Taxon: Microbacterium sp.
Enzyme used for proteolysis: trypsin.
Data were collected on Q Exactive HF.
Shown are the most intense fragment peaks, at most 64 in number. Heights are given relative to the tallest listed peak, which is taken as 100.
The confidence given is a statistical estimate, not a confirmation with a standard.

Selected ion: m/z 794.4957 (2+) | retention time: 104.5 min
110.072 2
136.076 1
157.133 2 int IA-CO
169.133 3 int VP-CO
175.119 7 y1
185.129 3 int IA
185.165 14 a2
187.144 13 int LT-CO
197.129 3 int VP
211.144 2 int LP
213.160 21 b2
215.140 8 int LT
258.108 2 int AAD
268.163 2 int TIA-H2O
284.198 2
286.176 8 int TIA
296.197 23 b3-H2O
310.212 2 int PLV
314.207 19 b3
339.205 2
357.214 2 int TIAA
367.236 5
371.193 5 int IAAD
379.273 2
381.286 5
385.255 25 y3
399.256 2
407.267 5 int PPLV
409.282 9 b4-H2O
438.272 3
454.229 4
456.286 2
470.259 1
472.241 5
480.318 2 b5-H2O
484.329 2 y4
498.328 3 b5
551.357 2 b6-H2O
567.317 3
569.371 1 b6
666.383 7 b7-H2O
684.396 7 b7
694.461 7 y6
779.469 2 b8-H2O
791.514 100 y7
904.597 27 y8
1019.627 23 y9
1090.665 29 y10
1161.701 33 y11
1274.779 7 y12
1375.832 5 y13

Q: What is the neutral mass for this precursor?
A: Applying (m/z − 1.00728) × 2 yields 1586.977 Da.

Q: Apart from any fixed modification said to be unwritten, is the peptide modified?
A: No, there is none to report.

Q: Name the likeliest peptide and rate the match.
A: VLTIAADLPPLVPLR
Conf.: near certain, 99%

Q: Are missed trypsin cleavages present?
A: No, none.